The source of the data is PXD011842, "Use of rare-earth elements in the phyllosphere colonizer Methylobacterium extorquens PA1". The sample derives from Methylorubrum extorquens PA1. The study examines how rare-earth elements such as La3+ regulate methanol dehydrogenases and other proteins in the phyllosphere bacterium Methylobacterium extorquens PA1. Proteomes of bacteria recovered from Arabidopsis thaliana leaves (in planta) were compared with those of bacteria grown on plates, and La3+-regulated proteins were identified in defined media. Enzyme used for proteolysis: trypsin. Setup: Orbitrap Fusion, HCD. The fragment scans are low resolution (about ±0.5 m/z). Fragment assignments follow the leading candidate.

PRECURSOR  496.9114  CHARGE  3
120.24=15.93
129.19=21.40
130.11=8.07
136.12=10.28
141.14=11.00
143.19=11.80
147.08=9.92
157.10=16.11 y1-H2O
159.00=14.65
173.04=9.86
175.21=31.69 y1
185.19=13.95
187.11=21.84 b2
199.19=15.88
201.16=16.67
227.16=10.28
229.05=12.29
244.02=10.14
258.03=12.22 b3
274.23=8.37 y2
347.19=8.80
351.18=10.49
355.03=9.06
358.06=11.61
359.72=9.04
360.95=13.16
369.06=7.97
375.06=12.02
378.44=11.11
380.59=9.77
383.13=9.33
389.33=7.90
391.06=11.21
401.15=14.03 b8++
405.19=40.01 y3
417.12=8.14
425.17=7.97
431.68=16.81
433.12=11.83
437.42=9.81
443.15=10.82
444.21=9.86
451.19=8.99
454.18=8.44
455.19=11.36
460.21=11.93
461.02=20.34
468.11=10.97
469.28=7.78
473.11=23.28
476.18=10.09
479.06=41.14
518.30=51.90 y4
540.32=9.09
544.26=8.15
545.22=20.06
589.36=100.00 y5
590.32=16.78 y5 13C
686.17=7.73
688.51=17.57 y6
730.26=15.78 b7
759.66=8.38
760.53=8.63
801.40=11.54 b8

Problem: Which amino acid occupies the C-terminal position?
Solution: Arginine, symbol R.

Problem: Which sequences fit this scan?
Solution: ADAPMEDAVALMVR
ID confidence: 0.99